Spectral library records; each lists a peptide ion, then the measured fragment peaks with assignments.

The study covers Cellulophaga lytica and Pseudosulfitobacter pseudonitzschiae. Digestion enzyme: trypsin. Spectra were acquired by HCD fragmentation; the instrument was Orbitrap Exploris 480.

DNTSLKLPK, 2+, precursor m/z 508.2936
(101.107,50) imm. K
(110.071,120)
(120.081,299)
(129.102,1000) y1-H2O
(130.087,134) y1-NH3
(136.076,66)
(143.045,55)
(147.113,332) y1
(171.077,50)
(173.129,69)
(175.119,225)
(182.082,99)
(185.056,198)
(185.165,193)
(187.144,107)
(195.041,75)
(202.082,175) a2
(212.066,135) b2-H2O
(213.051,123) b2-NH3
(213.159,108)
(215.139,204)
(216.098,52) internal-NT
(226.155,220) y2-H2O
(230.077,581) b2
(233.129,53)
(234.145,57)
(242.187,85) internal-LK
(244.165,956) y2
(248.162,102)
(261.125,49)
(261.157,50)
(267.109,41)
(276.170,49)
(285.118,117)
(294.181,329)
(296.125,101)
(303.130,42) a3
(305.161,91)
(313.116,84) b3-H2O
(322.187,483)
(329.218,50) internal-SLK
(331.123,124) b3
(342.130,53)
(355.271,52) internal-LKL
(357.251,361) y3
(360.199,66)
(362.209,81)
(384.752,163) y7-H2O++
(393.758,187) y7++
(400.145,142) b4-H2O
(407.266,76)
(408.209,93)
(418.157,47) b4
(424.298,46)
(430.265,80) internal-TSLK
(441.773,139) y8-H2O++
(442.312,208)
(442.768,47)
(450.776,166) y8++
(456.265,52)
(473.223,68)
(481.768,65)
(482.262,58)
(485.345,177) y4
(490.284,138)
(490.778,175)
(491.234,71)
(498.739,110)
(499.293,372) precursor-H2O++
(499.783,398) precursor-NH3++
(513.229,154) b5-H2O
(514.221,58)
(525.340,76)
(531.239,44) b5
(543.350,232)
(598.427,267) y5
(645.370,134)
(652.312,78)
(652.787,72)
(653.299,88)
(659.339,57) b6
(678.349,46)
(685.461,682) y6
(722.334,114)
(723.337,175)
(737.388,90)
(744.424,57) a7
(754.405,161) b7-H2O
(755.397,138) b7-NH3
(772.421,378) b7
(773.434,87)
(785.379,66)
(786.341,44)
(786.510,547) y7
(869.448,59)
(870.417,53)
(871.413,59)
(887.466,50)
(897.505,44)
(911.522,109)
Certainty: confident, 99%

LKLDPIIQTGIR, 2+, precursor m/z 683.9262
(101.107,11) imm. K
(104.053,24)
(120.081,29)
(125.079,15)
(129.102,834)
(130.087,16)
(136.076,20)
(147.113,36)
(159.092,33)
(170.060,13)
(175.119,52) y1
(183.149,14)
(185.165,11)
(197.165,32)
(199.108,12)
(200.138,11)
(224.177,11) b2-H2O
(225.160,17) b2-NH3
(230.078,29)
(231.098,10)
(233.166,23)
(242.187,196) b2
(246.182,17)
(252.171,10)
(260.143,22)
(261.161,17)
(270.181,83)
(272.123,10)
(284.171,12)
(317.219,15)
(326.172,12) internal-LDP
(337.260,45) b3-H2O
(339.202,12)
(344.123,16)
(345.225,11) y3
(355.271,95) b3
(357.214,72) internal-KLD
(373.228,12)
(385.208,88)
(409.220,26)
(446.273,21) y4
(449.281,50) y8++
(470.298,223) b4
(475.266,13)
(484.252,16)
(574.334,52) y5
(597.338,12)
(603.372,11)
(604.350,19)
(609.373,17)
(627.384,131) y11++
(630.339,15)
(640.043,20)
(640.384,10)
(656.368,10)
(676.370,10)
(677.705,16)
(678.038,12)
(678.365,10)
(680.446,12)
(686.884,10)
(687.415,72) y6
(710.423,16)
(722.388,13)
(723.428,17)
(781.456,13)
(800.501,38) y7
(803.930,15)
(838.470,20)
(838.968,26)
(839.465,34)
(844.486,19)
(853.933,17)
(855.498,11)
(860.496,26)
(868.453,13)
(868.953,17)
(880.530,16) y8-NH3
(895.010,58)
(895.512,74)
(897.553,1000) y8
(910.498,43)
(924.999,12)
(925.498,19)
(958.399,25)
(959.056,13)
(959.593,18)
(960.520,25)
(972.574,23)
(980.532,16)
(989.541,25)
(1006.510,20)
(1012.580,357) y9
(1023.581,12)
(1100.673,18)
(1101.654,13)
(1105.578,16)
(1125.663,530) y10
(1259.675,15)
Certainty: confident, 99%